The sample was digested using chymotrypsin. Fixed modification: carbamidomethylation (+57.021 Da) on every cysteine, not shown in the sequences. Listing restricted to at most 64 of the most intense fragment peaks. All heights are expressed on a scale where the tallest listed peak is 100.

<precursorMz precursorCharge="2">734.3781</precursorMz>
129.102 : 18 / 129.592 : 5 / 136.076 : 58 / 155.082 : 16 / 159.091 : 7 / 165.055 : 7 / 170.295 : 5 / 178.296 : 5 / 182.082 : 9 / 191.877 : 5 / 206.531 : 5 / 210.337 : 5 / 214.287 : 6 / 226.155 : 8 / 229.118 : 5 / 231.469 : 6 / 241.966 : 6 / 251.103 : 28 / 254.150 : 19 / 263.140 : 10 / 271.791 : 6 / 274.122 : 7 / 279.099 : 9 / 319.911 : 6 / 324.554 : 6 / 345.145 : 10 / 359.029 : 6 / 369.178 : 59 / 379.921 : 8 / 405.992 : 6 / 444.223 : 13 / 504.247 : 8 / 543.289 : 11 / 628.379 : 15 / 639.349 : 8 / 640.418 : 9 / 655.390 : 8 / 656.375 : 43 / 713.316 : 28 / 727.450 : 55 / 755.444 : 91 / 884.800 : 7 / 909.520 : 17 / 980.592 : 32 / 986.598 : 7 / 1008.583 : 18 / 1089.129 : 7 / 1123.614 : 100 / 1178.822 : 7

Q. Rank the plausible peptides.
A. DATRVIVPGVDYY - 99%

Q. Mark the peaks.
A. {"b11+": 1123.614, "b7+": 755.444, "PGVD internal": 369.178, "imm. Y": 136.076, "a7+": 727.450, "b6+": 656.375, "a10+": 980.592, "DY-CO internal": 251.103, "y6+": 713.316, "VPG internal": 254.150, "b10+": 1008.583, "b9+": 909.520, "PG internal": 155.082, "a6+": 628.379, "b4+": 444.223, "b5+": 543.289, "y2+": 345.145, "y1+": 182.082, "DY internal": 279.099, "b6-NH3+": 639.349}

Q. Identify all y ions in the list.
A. y1, y2 and y6.

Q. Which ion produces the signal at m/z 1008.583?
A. The ion b10+ accounts for m/z 1008.583: the first 10 residues (DATRVIVPGV), charge 1+.

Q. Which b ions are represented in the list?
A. b4, b5, b6, b7, b9, b10 and b11.

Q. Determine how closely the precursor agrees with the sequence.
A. By calculation the m/z is 734.3775, which means an error of +0.8 ppm.